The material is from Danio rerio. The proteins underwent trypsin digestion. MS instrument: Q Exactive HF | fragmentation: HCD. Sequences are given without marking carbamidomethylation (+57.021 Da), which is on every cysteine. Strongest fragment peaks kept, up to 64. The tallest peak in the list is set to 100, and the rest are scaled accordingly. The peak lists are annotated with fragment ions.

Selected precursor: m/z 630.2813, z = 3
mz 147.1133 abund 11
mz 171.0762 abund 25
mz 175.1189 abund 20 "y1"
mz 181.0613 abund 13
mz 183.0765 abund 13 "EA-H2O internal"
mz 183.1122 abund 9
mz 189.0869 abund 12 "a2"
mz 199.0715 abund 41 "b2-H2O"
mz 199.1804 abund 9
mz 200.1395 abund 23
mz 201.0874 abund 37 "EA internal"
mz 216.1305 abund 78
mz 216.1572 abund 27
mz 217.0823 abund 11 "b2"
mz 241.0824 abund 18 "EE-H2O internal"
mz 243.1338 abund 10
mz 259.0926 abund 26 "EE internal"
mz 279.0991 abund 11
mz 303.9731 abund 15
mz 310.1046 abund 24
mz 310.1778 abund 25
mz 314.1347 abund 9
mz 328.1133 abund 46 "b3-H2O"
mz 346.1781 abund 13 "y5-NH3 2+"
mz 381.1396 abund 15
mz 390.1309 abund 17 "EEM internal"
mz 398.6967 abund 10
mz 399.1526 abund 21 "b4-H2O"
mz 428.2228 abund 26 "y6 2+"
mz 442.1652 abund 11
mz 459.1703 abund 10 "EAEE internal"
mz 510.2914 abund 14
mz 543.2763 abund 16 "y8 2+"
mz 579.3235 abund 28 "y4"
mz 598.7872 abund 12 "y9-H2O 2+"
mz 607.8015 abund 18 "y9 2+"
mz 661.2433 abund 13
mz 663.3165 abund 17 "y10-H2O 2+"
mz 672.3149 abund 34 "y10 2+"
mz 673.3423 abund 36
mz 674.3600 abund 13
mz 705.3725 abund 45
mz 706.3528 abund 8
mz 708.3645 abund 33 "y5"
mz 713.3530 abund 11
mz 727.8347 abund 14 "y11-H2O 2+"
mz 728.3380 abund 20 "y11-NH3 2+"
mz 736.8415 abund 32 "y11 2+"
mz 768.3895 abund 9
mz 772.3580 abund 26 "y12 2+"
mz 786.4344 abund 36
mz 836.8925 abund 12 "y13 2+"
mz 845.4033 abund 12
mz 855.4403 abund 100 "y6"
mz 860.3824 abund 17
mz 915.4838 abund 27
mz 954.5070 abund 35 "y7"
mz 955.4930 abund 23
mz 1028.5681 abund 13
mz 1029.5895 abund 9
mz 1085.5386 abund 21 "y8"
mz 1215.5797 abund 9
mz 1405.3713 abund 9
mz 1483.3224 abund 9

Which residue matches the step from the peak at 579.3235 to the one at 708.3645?
The distance between the peaks is 129.0410, which fits the residue mass of glutamate (E), 129.0426.

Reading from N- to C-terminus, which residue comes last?
Arginine [R].

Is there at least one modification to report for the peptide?
No modifications to list.

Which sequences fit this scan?
* ESEAEEEMVFEEFKR, probability 99%
Looks chimeric with: AKPTDAEM(+15.99)LEIYSLYK [z=3] - y1 at 147.1133, b2 at 200.1395, y2 at 310.1778, y4 at 510.2914, b8 at 860.3824, y7 at 915.4838, y8 at 1028.5681